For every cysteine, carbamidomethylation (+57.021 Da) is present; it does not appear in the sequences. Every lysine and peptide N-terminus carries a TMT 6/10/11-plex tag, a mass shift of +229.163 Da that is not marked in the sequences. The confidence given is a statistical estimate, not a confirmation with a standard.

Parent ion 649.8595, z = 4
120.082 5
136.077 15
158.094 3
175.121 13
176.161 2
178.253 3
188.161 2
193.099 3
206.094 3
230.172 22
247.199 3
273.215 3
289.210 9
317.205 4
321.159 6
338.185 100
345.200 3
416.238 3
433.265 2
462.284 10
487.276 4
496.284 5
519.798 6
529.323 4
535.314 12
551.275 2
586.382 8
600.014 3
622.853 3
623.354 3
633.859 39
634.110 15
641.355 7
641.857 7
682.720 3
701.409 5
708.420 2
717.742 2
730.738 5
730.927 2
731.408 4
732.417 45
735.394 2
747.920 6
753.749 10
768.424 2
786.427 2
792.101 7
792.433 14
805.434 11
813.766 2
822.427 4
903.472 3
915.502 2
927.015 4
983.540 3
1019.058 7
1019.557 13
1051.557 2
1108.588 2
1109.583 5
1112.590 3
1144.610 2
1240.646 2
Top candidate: SM(ox)SFTSIKSDDIKDYR
Chance of being right: 0.99
Other possibilities: nothing close
Chemical formula: C105[13C]12H189N24[15N]3O36S; Theoretical neutral mass: 2595.3823 Da; Explained intensity: 57%; Observed mass: 2595.409 Da; Order not shown by the fragments: M2-S3, F4-T5, S6-K8, S9-D10, I12-D14
What each peak is:
175.121 → y_1
338.185 → y_2
462.284 → y_5^2
519.798 → y_6^2
1240.646 → y_8
600.014 → y_11^3
682.720 → y_13^3
317.205 → b_1
551.275 → b_3
753.749 → b_14^3
158.094 → y_1-NH3
321.159 → y_2-NH3
487.276 → b_3-CH4SO
735.394 → b_5-CH4SO
822.427 → b_6-CH4SO
289.210 → a_1
633.859 → precursor-CH4SO^4
586.382 → internal DIK
701.409 → internal DDIK
120.082 → Imm-F
136.077 → Imm-Y
230.172 → intact tag
634.110 → precursor-CH4SO^4+i

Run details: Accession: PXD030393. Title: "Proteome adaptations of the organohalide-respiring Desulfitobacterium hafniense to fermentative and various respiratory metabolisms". The specimen is from Desulfitobacterium hafniense DCB-2. Conditions of this sample: strain: DCB-2; material: cells; extract: OFF-Gel peptide fraction; fraction: 06. Proteolysis: trypsin. Spectra were recorded on Orbitrap Fusion Lumos using HCD fragmentation.